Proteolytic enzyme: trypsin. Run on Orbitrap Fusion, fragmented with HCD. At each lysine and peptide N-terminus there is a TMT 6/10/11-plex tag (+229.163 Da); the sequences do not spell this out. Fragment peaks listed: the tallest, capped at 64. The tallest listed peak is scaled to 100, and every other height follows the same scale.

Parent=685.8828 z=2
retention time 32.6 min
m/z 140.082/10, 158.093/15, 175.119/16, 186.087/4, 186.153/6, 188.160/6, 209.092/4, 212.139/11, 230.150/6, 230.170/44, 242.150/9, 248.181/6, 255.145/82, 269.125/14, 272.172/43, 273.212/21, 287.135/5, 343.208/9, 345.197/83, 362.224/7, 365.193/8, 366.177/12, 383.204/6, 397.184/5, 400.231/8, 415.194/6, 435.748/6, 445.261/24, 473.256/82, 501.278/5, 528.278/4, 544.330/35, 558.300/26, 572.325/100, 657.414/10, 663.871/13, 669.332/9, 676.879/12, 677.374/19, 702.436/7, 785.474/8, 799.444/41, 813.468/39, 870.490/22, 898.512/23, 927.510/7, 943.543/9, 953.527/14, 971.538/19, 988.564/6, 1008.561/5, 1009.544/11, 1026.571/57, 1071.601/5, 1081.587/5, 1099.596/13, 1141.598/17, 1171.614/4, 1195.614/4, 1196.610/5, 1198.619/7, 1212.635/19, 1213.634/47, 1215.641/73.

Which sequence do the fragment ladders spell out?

Precursor m/z 685.8828, charge 2+, neutral mass 1369.751 Da.

y-ion ladder, read starting at the C-terminus, from H2O plus a proton (19.018):
y1 175.119: +156.101 = R
y2 272.172: +97.053 = P
y3 400.231: +128.059 = Q
y4 501.278: +101.047 = T
y5 558.300: +57.022 = G
y7 799.444: +241.144 = a mass that would fit L/I + Q
y8 898.512: +99.068 = V
y9 1026.571: +128.059 = Q
Between the last y ion and the whole peptide (MH+): 344.19 = D with the terminal +229.16

The b series is read from the N-terminus and starts from a proton (1.007):
b1 345.197: +344.190 = D with the terminal +229.16
b2 473.256: +128.059 = Q
b3 572.325: +99.069 = V
b5 813.468: +241.143 = a mass that would fit L/I + Q
b6 870.490: +57.022 = G
b7 971.538: +101.048 = T
b8 1099.596: +128.058 = Q
Last b ion to whole peptide (MH+, less water): 253.15 = a mass that would fit P + R

What the steps support is DQV<gap 241.143>GTQPR; they leave the rest open.

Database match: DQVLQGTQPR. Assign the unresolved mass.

- LQ: calculated 241.143, observed 241.143
The whole peptide comes to 1369.752 Da, against 1369.751 measured.

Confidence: 99%
Annotated peaks: 175.119 -> y1, 272.172 -> y2, 400.231 -> y3, 501.278 -> y4, 558.300 -> y5, 799.444 -> y7, 898.512 -> y8, 1026.571 -> y9, 345.197 -> b1, 473.256 -> b2, 572.325 -> b3, 813.468 -> b5, 870.490 -> b6, 971.538 -> b7, 1099.596 -> b8, 158.093 -> y1-NH3, 255.145 -> y2-NH3, 383.204 -> y3-NH3, 669.332 -> y6-NH3, 1008.561 -> y9-H2O, 1009.544 -> y9-NH3, 953.527 -> b7-H2O, 1081.587 -> b8-H2O, 445.261 -> a2, 544.330 -> a3, 785.474 -> a5, 943.543 -> a7, 1071.601 -> a8, 676.879 -> precursor-H2O 2+, 677.374 -> precursor-NH3 2+, 186.087 -> int. QG, 242.150 -> int. LQ, 269.125 -> int. QGT-H2O, 287.135 -> int. QGT, 415.194 -> int. QGTQ, 230.170 -> tag ion